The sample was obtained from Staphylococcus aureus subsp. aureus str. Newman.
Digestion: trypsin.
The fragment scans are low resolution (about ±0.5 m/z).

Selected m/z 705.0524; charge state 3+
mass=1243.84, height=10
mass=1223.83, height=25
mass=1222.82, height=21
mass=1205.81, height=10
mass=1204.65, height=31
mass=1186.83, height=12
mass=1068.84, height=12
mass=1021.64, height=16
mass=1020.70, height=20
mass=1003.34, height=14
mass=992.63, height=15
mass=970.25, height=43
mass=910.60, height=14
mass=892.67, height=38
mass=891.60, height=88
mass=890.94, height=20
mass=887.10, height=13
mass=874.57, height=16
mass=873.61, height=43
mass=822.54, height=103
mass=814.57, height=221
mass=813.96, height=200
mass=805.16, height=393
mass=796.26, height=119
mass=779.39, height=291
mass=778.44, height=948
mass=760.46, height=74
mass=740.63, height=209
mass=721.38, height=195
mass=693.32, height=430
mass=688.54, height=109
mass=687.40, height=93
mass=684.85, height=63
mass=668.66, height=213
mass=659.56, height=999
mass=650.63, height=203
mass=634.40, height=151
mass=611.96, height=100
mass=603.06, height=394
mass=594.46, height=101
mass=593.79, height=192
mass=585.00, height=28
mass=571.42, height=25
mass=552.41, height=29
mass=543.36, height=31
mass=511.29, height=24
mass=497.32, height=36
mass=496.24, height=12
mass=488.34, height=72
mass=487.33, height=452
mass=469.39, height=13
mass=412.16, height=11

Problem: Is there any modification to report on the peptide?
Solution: No, there is none to report.

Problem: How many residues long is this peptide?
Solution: 19 amino acid residues.

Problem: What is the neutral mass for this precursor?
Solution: A neutral mass of 2112.135 Da follows from (m/z − 1.00728) × 3.

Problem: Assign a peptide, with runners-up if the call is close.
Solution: RLNLPDLPTTTIGSFPQSR
Match probability: 99%

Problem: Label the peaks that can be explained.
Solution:
487.33  y4
488.34  y4 iso1
552.41  b10-H2O++
594.46  b5
603.06  b11-H2O++
611.96  b11++
634.40  y5
659.56  b12-H2O++
668.66  b12++
721.38  y6
740.63  b14++
778.44  y7
779.39  y7 iso1
805.16  b15-H2O++
813.96  b15++
822.54  b7
873.61  y8-H2O
874.57  y8-H2O iso1
891.60  y8 or a8
992.63  y9
1020.70  b9
1021.64  b9 iso1
1204.65  b11-H2O
1205.81  b11-H2O iso1
1222.82  b11

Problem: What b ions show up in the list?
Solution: b5, b7, b9, b11, b12, b14 and b15.

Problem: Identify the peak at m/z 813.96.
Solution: The signal at m/z 813.96 corresponds to b15++, namely the first 15 residues (RLNLPDLPTTTIGSF), charge 2+.

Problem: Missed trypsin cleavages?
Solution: 1 missed: after R1.

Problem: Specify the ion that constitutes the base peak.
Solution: The peak at m/z 659.56 is assigned to b12-H2O++, which represents the first 12 residues (RLNLPDLPTTTI), charge 2+ after loss of water.